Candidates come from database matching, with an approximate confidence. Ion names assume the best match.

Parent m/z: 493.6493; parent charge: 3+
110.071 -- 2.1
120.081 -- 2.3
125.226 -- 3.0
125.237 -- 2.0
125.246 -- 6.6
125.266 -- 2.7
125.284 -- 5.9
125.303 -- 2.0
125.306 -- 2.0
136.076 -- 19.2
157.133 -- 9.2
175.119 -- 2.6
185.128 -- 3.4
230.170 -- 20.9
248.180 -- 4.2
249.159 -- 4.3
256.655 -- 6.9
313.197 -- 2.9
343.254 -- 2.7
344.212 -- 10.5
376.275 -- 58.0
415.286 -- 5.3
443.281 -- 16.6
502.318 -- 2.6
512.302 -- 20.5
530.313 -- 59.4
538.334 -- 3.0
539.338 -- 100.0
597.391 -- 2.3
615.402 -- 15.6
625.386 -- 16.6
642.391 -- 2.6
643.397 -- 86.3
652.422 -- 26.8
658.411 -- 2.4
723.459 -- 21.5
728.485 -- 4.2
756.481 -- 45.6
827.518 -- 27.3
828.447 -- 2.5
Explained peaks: y1+ at 376.275, y2+ at 539.338, y3+ at 652.422, y4+ at 723.459, b1+ at 344.212, b2+ at 443.281, b3+ at 530.313, b4+ at 643.397, b5+ at 756.481, b6+ at 827.518, b3-H2O+ at 512.302, b4-H2O+ at 625.386, a2+ at 415.286, a3+ at 502.318, a4+ at 615.402, a5+ at 728.485, internal-LA-CO at 157.133, internal-LA at 185.128, Imm-Y at 136.076, tag ion at 230.170
First choice: (tmt)-NVSLLALYK(tmt), high, 99%
Modified residues: a TMT 6/10/11-plex tag on the N-terminus and a TMT 6/10/11-plex tag on K9
Elemental formula: C64[13C]8H121N13[15N]2O17
Calculated monoisotopic mass: 1477.9274 Da
Precursor mass error: -0.9 ppm
Intensity explained: 90%
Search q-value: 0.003
Protein match: Small ribosomal subunit protein uS12 (rps23, A0A8C5AW47)
Location: 127-135
Measured neutral mass: 1477.926 Da

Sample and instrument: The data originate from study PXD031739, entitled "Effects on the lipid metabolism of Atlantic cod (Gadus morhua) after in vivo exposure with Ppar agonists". The sample was obtained from Gadus morhua. Sample conditions: material: liver. The sample was digested using trypsin. The spectra come from Q Exactive, and fragmentation was by HCD.